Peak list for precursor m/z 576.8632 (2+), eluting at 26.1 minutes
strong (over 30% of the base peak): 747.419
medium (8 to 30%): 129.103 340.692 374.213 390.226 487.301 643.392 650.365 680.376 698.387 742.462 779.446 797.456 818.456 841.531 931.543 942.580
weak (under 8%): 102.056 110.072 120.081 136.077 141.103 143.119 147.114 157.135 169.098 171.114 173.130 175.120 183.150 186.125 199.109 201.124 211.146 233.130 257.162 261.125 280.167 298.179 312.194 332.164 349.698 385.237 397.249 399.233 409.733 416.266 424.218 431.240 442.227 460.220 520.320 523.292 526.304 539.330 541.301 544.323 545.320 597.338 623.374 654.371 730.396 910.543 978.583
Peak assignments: 175.120 (y1 +R), 431.240 (y3 +QQ), 544.323 (y4 +I), 643.392 (y5 +V), 742.462 (y6 +V), 841.531 (y7 +V), 942.580 (y8 +T), 520.320 (y9++ +P), 211.146 (b2 +LP), 312.194 (b3 +T), 183.150 (a2)
Shortlist:
1. LPTVVVIQQR	99%
Monoisotopic mass: 1151.7026 Da
Share of listed intensity explained: 16%
Bond coverage: 8 of 9
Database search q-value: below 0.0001
Neutral mass: 1151.712 Da
Order not shown by the fragments: none
Likely co-fragmented peptide: AGKPATATVLAPYAQLR, 3+, precursor 576.67. Ions: 257.162 (b3), 416.266 (y3), 487.301 (y4), 526.304 (b6), 597.338 (b7), 650.365 (y5), 698.387 (b8), 747.419 (y6), 797.456 (b9), 818.456 (y7), 910.543 (b10), 931.543 (y8)

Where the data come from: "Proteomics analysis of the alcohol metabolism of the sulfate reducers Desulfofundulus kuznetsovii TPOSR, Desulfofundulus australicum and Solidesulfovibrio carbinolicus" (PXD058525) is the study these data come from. Sample conditions: material: cells; genotype: wild type; treatment: electron donor: methanol; dose: 20 mM; medium: sulfate basal medium with cobalt and vitamin B12; time: mid-exponential phase. Digestion enzyme: trypsin. Spectra were recorded on Orbitrap Exploris 480 using HCD fragmentation.